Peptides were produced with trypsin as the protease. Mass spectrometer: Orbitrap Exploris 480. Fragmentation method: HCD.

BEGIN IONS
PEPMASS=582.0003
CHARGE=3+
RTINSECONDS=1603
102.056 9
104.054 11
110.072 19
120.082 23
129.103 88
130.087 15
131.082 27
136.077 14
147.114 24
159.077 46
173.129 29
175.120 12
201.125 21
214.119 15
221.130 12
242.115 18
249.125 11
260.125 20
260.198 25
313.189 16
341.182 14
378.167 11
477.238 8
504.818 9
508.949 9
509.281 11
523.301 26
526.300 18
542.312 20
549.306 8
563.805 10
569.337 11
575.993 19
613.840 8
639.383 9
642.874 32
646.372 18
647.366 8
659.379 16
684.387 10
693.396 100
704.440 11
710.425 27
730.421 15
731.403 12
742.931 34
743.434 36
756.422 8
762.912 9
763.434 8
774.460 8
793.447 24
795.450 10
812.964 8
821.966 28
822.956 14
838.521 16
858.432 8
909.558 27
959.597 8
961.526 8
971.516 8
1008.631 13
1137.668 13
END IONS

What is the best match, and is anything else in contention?
TGTVTFEVAKAIHEIK
Probability correct: 99%
Close rivals: -

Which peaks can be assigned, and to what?
immonium E: 102.06
immonium H: 110.07
immonium F: 120.08
y1-H2O: 129.10
y1-NH3: 130.09
a2: 131.08
y1: 147.11
b2: 159.08
internal TV-CO: 173.13
internal TV: 201.13
internal TF-CO: 221.13
b3-H2O: 242.12
internal TF: 249.13
b3: 260.13
y2: 260.20
b4-H2O: 341.18
internal TFE: 378.17
internal VTFE: 477.24
y9^2: 504.82
y4: 526.30
y10^2: 569.34
prec-H2O^3: 575.99
y5: 639.38
y11^2: 642.87
y12-H2O^2: 684.39
y12^2: 693.40
y6: 710.43
y13^2: 742.93
y13^2 isotope: 743.43
y15-H2O^2: 812.96
y15^2: 821.97
y7: 838.52
y8: 909.56
y9: 1008.63
y10: 1137.67